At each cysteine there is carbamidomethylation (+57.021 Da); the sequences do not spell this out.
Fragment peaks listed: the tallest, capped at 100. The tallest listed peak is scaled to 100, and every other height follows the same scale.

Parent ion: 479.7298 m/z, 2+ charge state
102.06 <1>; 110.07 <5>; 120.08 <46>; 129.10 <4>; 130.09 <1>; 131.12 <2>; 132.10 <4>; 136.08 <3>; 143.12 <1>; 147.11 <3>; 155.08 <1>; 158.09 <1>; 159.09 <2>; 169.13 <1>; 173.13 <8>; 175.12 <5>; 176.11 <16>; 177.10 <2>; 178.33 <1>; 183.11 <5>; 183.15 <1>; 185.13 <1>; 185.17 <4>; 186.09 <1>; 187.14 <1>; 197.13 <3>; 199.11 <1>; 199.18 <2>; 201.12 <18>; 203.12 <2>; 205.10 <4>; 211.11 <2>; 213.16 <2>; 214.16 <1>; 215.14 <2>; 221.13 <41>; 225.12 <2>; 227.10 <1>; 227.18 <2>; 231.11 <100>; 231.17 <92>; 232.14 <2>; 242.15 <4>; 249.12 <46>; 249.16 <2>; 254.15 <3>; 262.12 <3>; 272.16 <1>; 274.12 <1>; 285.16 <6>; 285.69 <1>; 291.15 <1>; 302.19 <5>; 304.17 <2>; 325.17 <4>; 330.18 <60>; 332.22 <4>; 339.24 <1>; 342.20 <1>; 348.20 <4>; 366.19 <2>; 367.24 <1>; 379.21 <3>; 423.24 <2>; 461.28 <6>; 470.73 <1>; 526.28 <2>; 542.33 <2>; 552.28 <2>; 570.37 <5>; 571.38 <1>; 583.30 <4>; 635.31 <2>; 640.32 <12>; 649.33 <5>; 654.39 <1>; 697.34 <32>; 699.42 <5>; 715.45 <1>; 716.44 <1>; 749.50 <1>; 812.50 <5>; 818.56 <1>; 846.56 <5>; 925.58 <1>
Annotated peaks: 175.12 is y1, 232.14 is y2, 379.21 is y3, 526.28 is y4, 583.30 is y5, 640.32 is y6, 697.34 is y7, 262.12 is b3, 158.09 is y1-NH3, 470.73 is precursor-H2O++, 120.08 is immonium F
Best candidate: GGFGGGFFGR
ID confidence: almost certain
Runners-up: -
Modified residues: none | Formula: C45H59N13O11 | Theoretical neutral mass: 957.4457 Da | Precursor error: -0.7 ppm | Matched intensity: 17% | Bond coverage: 7 of 9 | Taxon: Vibrio cholerae

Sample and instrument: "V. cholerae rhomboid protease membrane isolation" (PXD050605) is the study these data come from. Species of origin: Vibrio cholerae O1 biovar El Tor str. N16961. Sample conditions: strain: N16961; material: membrane fraction; fraction: gel band 10. Proteins were subjected to digestion with trypsin. Measurements were performed with Orbitrap Fusion Lumos as the instrument.